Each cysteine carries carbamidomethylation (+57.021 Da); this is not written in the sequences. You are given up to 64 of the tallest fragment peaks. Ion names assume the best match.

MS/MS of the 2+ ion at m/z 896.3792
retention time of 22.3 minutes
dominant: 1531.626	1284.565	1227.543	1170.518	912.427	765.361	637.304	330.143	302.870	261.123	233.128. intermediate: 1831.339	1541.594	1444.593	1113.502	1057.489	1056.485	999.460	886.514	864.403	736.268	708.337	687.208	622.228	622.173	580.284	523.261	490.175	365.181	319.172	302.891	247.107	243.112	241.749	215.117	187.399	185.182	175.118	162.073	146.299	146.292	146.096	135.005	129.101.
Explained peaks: 175.118 y1, 319.172 y3, 523.261 y5, 580.284 y6, 637.304 y7, 708.337 y8, 765.361 y9, 912.427 y10, 999.460 y11, 1056.485 y12, 1113.502 y13, 1170.518 y14, 1227.543 y15, 1284.565 y16, 1444.593 y17, 1531.626 y18, 261.123 b2, 622.228 b6, 736.268 b8, 243.112 b2-H2O, 330.143 b3-H2O, 490.175 b4-H2O, 146.096 a1, 233.128 a2, 1057.489 y12 isotope
Sequences that fit:
  (+26)-FSSCGGGGGSFGAGGGFGSR (very likely)
Modifications: an acetaldehyde adduct on the N-terminus; Explained intensity: 74%; Bond coverage: 16 of 19; Source protein: Keratin, type II cytoskeletal 1 (KRT1, P04264); Protein positions: 46-65; Protein's organism: Homo sapiens; Observed mass: 1790.744 Da

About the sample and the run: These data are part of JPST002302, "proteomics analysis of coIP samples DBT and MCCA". Sample origin: Mus musculus. The sample: treatment: anti-DBT antibody pull-down. Digestion of the proteins employed trypsin. The instrument was Q Exactive, and the fragmentation method was HCD.